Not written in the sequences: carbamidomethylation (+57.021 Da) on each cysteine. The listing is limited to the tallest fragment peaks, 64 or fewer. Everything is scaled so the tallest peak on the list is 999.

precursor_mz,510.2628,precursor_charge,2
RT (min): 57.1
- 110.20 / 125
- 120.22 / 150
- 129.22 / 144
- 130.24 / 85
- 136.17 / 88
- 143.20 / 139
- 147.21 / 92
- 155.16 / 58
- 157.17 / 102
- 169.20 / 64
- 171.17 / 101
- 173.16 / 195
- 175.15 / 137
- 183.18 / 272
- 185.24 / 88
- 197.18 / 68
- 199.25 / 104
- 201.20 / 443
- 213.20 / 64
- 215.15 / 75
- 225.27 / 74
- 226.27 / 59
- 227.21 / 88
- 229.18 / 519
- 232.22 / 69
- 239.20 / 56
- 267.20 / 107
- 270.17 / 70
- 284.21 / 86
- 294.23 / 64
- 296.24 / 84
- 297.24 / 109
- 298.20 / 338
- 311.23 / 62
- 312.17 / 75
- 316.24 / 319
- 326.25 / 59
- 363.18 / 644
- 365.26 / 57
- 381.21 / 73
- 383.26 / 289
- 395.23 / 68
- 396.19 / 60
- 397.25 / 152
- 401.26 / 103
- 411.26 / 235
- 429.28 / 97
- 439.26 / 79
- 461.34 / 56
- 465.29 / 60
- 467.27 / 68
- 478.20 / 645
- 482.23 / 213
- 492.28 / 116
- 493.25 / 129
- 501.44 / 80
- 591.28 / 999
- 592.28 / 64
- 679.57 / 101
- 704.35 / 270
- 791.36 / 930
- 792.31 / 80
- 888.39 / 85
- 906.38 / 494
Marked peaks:
- 157.17: y1-18
- 175.15: y1
- 201.20: a2
- 215.15: y2-17
- 229.18: b2
- 232.22: y2
- 296.24: y5^2
- 298.20: b3-18
- 316.24: b3
- 363.18: y3
- 401.26: a4
- 411.26: b4-18
- 429.28: b4
- 478.20: y4
- 501.44: prec-18^2
- 591.28: y5
- 592.28: y5 iso1
- 704.35: y6
- 791.36: y7
- 792.31: y7 iso1
- 888.39: y8-18
- 906.38: y8
Best match: LDSLIDMGR
Estimated probability: 0.99
Modified residues: none
Chemical formula: C42H74N12O15S
Theoretical neutral mass: 1018.5117 Da
Precursor error: -0.7 ppm
Share of listed intensity explained: 61%
Source protein: Uncharacterized protein (SPN3US_0061, G5DEF4)
Position in protein: 133-141
Protein's organism: Salmonella phage
Observed mass: 1018.511 Da

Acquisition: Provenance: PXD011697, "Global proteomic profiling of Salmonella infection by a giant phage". The sample was obtained from Salmonella phage SPN3US. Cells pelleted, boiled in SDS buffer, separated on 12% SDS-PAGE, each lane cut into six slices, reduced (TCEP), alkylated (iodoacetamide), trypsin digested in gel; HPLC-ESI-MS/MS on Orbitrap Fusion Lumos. Protein cleavage by trypsin. Spectra from Orbitrap Fusion Lumos. Fragments were measured at unit resolution, so match them within 0.5 m/z.